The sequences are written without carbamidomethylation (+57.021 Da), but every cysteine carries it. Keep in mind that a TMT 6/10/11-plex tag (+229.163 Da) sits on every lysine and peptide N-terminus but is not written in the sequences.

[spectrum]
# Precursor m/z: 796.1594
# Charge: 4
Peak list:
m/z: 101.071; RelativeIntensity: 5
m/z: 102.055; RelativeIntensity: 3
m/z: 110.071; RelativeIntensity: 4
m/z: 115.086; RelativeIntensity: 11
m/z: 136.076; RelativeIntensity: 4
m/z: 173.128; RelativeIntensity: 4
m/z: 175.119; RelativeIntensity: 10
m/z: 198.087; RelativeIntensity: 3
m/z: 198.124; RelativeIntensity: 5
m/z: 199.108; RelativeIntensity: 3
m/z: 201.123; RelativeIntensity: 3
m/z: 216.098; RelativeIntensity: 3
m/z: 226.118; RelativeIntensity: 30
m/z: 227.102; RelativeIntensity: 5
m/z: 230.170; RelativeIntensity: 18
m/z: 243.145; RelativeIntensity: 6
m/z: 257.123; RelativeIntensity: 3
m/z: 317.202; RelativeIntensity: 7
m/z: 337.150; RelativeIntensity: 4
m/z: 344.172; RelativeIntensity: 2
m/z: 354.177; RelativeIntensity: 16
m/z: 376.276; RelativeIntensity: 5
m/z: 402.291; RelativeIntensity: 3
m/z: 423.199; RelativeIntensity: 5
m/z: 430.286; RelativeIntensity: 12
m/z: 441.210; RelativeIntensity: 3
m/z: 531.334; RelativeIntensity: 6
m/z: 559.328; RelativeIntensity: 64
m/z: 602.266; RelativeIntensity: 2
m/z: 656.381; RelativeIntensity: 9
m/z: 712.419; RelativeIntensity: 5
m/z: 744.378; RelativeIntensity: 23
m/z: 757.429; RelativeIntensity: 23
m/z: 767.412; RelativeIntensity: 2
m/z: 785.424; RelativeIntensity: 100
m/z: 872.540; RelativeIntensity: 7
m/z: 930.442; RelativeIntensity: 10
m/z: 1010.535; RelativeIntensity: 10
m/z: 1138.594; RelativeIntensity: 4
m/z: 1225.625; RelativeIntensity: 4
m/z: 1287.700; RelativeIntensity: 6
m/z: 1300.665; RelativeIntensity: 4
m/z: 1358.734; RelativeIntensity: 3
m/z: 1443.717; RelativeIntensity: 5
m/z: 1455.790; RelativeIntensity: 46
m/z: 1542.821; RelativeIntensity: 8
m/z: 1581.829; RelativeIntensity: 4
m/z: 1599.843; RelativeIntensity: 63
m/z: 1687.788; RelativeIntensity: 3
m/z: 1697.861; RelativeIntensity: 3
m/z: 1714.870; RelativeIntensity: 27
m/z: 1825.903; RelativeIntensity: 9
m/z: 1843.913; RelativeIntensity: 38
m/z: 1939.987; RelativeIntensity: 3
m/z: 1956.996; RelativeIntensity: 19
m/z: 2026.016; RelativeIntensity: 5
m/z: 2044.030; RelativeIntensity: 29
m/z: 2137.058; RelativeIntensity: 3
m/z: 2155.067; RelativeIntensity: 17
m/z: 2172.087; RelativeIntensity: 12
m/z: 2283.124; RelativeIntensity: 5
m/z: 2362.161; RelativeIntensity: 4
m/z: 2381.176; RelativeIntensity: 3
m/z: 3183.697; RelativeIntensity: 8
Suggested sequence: SLEPEPQQSLEDGSPAKGEPSQAWR
ID confidence: high
Lower-ranked matches: -
Mods: only the fixed ones | Molecular formula: C132[13C]8H219N35[15N]2O47 | Theoretical neutral mass: 3180.6093 Da | Precursor error: -0.3 ppm | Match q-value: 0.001 | Measured neutral mass: 3180.608 Da | Residues the ladder does not order: P6-Q7, G18-E19, P20-W24
Identified fragments:
y1+	175.119
y6+	744.378
y8+	930.442
y9+	1287.700
y10+	1358.734
y11+	1455.790
y12+	1542.821
y13+	1599.843
y14+	1714.870
y15+	1843.913
y16+	1956.996
y17+	2044.030
y18+	2172.087
b1+	317.202
b2+	430.286
b3+	559.328
b4+	656.381
b5+	785.424
b7+	1010.535
b8+	1138.594
b9+	1225.625
y2-NH3+	344.172
y13-H2O+	1581.829
y15-H2O+	1825.903
y17-H2O+	2026.016
y18-NH3+	2155.067
y19-NH3+	2283.124
b5-H2O+	767.412
a2+	402.291
a3+	531.334
a5+	757.429
int SL-CO	173.128
int QS-H2O	198.087
int PQ-CO	198.124
int EP-CO	199.108
int SL	201.123
int QS	216.098
int PQ	226.118
int EP	227.102
int QQ	257.123
int PQQ	354.177
int PQQS	441.210
int PAKGE	712.419
Q immonium	101.071
E immonium	102.055
whole tag	230.170

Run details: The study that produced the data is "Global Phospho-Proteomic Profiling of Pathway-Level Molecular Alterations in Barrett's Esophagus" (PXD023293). The biological material was derived from Homo sapiens. Recorded for this sample: material: esophageal biopsy; multiplexed: Barrett's esophagus, paired adjacent normal and non-Barrett's control biopsies. The proteins were cleaved with trypsin. Acquired on Q Exactive HF-X. The software merged each recognised isotope cluster into one peak at charge 1.